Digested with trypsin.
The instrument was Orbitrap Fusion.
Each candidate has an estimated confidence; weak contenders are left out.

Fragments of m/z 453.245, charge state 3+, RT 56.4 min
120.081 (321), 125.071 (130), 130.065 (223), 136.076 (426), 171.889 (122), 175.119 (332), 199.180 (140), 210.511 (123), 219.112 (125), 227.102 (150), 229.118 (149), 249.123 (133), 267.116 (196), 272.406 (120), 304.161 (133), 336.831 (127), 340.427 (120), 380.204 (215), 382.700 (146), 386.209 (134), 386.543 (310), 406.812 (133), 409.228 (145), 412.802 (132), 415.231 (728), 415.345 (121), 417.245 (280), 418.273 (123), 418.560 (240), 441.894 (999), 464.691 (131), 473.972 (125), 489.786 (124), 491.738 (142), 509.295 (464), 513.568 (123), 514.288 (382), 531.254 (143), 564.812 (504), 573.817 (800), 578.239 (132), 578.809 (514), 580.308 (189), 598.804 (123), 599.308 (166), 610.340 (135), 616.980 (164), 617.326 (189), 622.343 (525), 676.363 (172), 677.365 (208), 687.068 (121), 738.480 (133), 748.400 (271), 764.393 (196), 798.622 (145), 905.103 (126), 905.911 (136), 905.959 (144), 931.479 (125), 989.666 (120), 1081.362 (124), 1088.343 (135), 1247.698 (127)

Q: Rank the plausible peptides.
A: NPELRPAYLER
Confidence: high, 99%

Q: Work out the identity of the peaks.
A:
imm. Y	136.08
y1	175.12
y2	304.16
y10+++	415.23
y3	417.25
y8++	509.30
y9-H2O++	564.81
y9++	573.82
y4	580.31
y10++	622.34
y6	748.40